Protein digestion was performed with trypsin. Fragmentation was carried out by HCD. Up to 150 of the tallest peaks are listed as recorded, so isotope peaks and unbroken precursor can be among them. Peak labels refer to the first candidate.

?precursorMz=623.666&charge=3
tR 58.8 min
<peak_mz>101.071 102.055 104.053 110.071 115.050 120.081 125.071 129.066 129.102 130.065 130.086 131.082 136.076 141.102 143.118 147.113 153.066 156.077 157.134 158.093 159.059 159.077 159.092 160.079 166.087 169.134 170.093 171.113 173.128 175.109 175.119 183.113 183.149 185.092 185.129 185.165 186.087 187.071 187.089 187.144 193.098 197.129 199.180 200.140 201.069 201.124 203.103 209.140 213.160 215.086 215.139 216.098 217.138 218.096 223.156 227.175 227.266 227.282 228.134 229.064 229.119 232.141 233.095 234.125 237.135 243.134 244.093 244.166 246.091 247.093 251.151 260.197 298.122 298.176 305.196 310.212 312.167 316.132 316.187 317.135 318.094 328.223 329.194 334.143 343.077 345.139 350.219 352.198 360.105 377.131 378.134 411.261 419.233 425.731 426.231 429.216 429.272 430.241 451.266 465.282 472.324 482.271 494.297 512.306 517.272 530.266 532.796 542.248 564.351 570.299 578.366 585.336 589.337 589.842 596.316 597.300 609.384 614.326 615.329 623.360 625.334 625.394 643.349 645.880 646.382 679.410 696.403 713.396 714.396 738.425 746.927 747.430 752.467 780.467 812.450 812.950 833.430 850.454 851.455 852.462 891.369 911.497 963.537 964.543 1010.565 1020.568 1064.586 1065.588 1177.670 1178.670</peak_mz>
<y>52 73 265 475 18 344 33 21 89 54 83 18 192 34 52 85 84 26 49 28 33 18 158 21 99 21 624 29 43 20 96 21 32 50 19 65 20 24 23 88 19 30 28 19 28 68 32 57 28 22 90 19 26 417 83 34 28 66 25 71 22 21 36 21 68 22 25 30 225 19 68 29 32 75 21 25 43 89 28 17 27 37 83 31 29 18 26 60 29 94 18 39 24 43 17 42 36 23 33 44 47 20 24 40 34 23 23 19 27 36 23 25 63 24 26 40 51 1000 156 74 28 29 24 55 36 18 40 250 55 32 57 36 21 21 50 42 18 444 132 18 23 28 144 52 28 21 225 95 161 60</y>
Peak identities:
104.053: imm. M
110.071: imm. H
158.093: y1-NH3
169.134: int(VP-CO)
175.109: int(TT-CO)
175.119: y1
185.092: int(PS)
187.144: int(TI-CO)
197.129: int(VP)
199.180: int(IL-CO)
203.103: int(TT)
209.140: int(HV-CO)
215.086: int(MT-H2O)
215.139: int(TI)
218.096: a2
223.156: int(IH-CO)
227.175: int(IL)
229.064: b2-NH3
232.141: y2
233.095: int(MT)
237.135: int(HV)
246.091: b2
247.093: b2 isotope
251.151: int(IH)
298.176: int(TTI-H2O)
310.212: int(TIL-H2O)
312.167: y3-NH3
316.132: int(MTT-H2O)
316.187: int(TTI)
317.135: int(MTT-H2O) isotope
328.223: int(TIL)
329.194: y3
334.143: int(MTT)
350.219: int(IHV)
352.198: int(TIH)
360.105: b3-NH3
377.131: b3
378.134: b3 isotope
425.731: y8++
426.231: y8++ isotope
429.272: int(TTIL)
430.241: y4
451.266: int(TIHV)
465.282: int(LTIH)
482.271: y9++
517.272: y5
532.796: y10++
589.337: y11++
589.842: y11++ isotope
596.316: y6-H2O
597.300: y6-NH3
614.326: y6
615.329: y6 isotope
645.880: y12++
646.382: y12++ isotope
696.403: y13++
713.396: y7
714.396: y7 isotope
746.927: y14++
747.430: y14++ isotope
812.450: y15++
812.950: y15++ isotope
833.430: y8-NH3
850.454: y8
851.455: y8 isotope
852.462: y8 2nd isotope
963.537: y9
964.543: y9 isotope
1064.586: y10
1065.588: y10 isotope
1177.670: y11
1178.670: y11 isotope
Possible peptides:
1. NMMTTILTIHVPSTPGR (99%)
Modified residues: none | Monoisotopic mass: 1867.9648 Da | Share of listed intensity explained: 63% | Backbone bonds with an ion: 15 of 16 | Precursor neutral mass: 1867.976 Da | Order taken from the database: N1-M2